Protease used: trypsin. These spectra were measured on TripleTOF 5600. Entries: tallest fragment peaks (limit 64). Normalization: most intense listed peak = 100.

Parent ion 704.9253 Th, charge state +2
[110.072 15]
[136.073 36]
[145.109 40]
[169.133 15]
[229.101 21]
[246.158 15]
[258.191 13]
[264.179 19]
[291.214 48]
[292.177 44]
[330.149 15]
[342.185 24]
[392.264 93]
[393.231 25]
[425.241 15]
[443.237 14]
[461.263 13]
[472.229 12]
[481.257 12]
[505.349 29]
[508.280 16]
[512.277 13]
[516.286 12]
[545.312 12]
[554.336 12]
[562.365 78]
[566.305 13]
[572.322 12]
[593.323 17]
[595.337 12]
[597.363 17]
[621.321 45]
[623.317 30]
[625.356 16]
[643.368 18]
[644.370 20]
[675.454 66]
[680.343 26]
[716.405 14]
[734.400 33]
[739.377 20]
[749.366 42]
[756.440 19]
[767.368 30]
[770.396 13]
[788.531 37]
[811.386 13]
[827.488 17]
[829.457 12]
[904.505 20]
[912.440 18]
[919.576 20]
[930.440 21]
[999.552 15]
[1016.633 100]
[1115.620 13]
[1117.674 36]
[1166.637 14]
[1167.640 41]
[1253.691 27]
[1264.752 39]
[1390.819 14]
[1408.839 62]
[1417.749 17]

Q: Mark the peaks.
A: 291.214 is y1, 392.264 is y2, 505.349 is y3, 562.365 is y4, 675.454 is y5, 788.531 is y6, 919.576 is y7, 1016.633 is y8, 1117.674 is y9, 292.177 is b1, 393.231 is b2, 621.321 is b4, 734.400 is b5, 904.505 is b7, 716.405 is b5-H2O, 264.179 is a1, 593.323 is a4, 1408.839 is precursor, 229.101 is internal PM, 330.149 is internal TPM, 342.185 is internal PML, 145.109 is tag ion

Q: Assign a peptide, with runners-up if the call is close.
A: [iTRAQ4plex]-FTPMLLGITK[iTRAQ4plex], 0.99

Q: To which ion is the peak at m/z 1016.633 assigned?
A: The peak at m/z 1016.633 belongs to y8, i.e. the last 8 residues (PMLLGITK), charge 1+.

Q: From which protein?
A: DNA-directed RNA polymerase subunit beta' (rpoC, A0A179B8W5), residues 1289 to 1298.

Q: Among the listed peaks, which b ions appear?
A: b1, b2, b4, b5 and b7.

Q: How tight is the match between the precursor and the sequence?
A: Using the theoretical m/z of 704.9274, one obtains an error of -3.0 ppm.